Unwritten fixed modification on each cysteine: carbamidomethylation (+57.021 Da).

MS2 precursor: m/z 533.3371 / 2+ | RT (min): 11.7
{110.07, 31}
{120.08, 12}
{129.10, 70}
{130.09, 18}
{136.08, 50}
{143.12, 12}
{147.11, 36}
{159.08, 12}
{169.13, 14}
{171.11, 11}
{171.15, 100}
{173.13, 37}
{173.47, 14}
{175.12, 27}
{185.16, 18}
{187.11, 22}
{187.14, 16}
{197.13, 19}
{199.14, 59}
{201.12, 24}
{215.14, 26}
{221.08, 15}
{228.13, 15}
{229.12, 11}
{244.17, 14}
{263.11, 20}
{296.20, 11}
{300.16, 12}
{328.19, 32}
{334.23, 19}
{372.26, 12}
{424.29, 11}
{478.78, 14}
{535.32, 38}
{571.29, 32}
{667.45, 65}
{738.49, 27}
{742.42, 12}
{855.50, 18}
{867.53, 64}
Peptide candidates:
1. VVEAPVVKPK [firm]
Monoisotopic mass: 1064.6594 Da
Backbone bonds with an ion: 6 of 9
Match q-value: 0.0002
Neutral mass: 1064.660 Da
Stretches of unproven order: P5-V7
Marked peaks:
{110.07, 31} = n/a
{120.08, 12} = n/a
{129.10, 70} = y1-18
{130.09, 18} = y1-17
{136.08, 50} = n/a
{143.12, 12} = n/a
{147.11, 36} = y1
{159.08, 12} = n/a
{169.13, 14} = int. PV-28
{171.11, 11} = n/a
{171.15, 100} = a2
{173.13, 37} = n/a
{173.47, 14} = n/a
{175.12, 27} = n/a
{185.16, 18} = n/a
{187.11, 22} = n/a
{187.14, 16} = n/a
{197.13, 19} = int. PV
{199.14, 59} = b2
{201.12, 24} = int. VE-28
{215.14, 26} = n/a
{221.08, 15} = n/a
{228.13, 15} = n/a
{229.12, 11} = int. VE
{244.17, 14} = y2
{263.11, 20} = n/a
{296.20, 11} = int. PVV
{300.16, 12} = int. VEA
{328.19, 32} = b3
{334.23, 19} = y6^2
{372.26, 12} = y3
{424.29, 11} = int. PVVK
{478.78, 14} = n/a
{535.32, 38} = n/a
{571.29, 32} = n/a
{667.45, 65} = y6
{738.49, 27} = y7
{742.42, 12} = n/a
{855.50, 18} = n/a
{867.53, 64} = y8

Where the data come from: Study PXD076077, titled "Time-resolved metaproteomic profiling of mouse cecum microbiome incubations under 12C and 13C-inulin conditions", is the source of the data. Digestion of the proteins employed trypsin. Data were collected with HCD fragmentation on Orbitrap Fusion.